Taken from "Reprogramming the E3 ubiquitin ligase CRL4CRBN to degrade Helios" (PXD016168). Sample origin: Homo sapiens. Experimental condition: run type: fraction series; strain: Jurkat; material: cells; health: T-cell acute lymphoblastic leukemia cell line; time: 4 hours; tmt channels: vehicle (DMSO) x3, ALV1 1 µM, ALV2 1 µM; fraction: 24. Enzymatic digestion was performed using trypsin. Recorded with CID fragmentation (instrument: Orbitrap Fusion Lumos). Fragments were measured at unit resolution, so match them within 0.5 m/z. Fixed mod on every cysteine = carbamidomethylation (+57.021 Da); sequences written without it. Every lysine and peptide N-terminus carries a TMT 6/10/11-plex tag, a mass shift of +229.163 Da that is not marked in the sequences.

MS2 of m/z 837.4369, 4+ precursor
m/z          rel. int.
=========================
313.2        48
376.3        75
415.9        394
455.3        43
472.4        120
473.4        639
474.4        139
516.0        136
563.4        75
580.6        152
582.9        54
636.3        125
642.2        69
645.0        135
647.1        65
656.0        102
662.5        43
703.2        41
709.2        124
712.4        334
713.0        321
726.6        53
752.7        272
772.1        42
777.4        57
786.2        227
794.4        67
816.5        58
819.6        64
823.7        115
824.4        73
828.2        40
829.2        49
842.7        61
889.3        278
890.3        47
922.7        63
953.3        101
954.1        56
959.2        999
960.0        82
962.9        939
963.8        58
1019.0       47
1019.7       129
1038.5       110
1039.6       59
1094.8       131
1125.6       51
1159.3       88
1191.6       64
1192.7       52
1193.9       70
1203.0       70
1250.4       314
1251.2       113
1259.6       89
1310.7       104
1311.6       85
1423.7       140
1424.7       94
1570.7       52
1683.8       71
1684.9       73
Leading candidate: YGWSADESGQIFICSQEESIKPK
Conf.: almost certain
Close rivals: none in contention
Mods: only the fixed ones | Molecular formula: C141[13C]12H235N32[15N]3O46S | Theoretical neutral mass: 3345.7160 Da | Bond coverage: 17 of 22 | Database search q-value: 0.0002 | Protein match: Eukaryotic translation initiation factor 3 subunit K (EIF3K, Q9UBQ5) | Species: Homo sapiens
Ions assigned:
376.3 → y1
415.9 → y3++
472.4 → y4++
473.4 → y2
474.4 → y2 isotope
516.0 → y5++
580.6 → y6++
636.3 → b3
645.0 → y7++
656.0 → b10++
709.2 → y8++
712.4 → b11++
752.7 → y9++
786.2 → b12++
794.4 → b5
842.7 → b13++
889.3 → y11++
922.7 → b14++
962.9 → y12++
1019.0 → y13++
1038.5 → b7
1039.6 → b7 isotope
1094.8 → b17++
1125.6 → b8
1159.3 → b18++
1250.4 → b20-H2O++
1310.7 → b10
1311.6 → b10 isotope
1423.7 → b11
1424.7 → b11 isotope
1570.7 → b12
1683.8 → b13
1684.9 → b13 isotope